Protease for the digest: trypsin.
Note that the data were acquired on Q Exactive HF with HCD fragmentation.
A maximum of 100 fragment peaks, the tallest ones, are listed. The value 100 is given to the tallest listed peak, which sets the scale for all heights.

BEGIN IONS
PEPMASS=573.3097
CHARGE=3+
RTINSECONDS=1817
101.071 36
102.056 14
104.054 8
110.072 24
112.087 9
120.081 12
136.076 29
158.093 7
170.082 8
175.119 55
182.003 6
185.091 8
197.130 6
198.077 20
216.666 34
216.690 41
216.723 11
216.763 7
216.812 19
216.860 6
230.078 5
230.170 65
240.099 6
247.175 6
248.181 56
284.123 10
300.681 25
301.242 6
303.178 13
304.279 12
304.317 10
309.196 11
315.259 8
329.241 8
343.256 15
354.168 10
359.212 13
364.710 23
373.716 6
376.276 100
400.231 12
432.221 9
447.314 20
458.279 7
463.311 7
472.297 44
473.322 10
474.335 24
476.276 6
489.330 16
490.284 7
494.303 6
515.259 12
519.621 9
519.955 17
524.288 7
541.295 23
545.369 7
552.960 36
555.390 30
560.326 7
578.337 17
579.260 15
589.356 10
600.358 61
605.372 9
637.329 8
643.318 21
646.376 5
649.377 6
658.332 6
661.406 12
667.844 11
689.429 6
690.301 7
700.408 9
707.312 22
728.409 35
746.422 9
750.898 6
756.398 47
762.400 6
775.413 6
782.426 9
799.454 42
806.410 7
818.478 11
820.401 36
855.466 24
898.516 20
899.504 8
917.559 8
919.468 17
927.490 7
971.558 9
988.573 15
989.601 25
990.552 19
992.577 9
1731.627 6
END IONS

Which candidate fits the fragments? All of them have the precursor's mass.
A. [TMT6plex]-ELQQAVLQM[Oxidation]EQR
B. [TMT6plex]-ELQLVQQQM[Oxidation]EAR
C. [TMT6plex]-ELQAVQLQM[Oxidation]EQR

It is A, [TMT6plex]-ELQQAVLQM[Oxidation]EQR. The b and y ions that match come to 13 for A, 4 for B and 11 for C.

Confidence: confident, 99%
Identified fragments: immonium Q 101.071; immonium E 102.056; immonium M 104.054; immonium R-NH3 112.087; y1-NH3 158.093; y1 175.119; whole tag 230.170; y2 303.178; b1 359.212; y3 432.221; b2 472.297; y4-CH4SO 515.259; y4 579.260; b3 600.358; y5-CH4SO 643.318; y5 707.312; b4 728.409; y6-CH4SO 756.398; b5-NH3 782.426; b5 799.454; y6 820.401; y7-CH4SO 855.466; b6 898.516; y7 919.468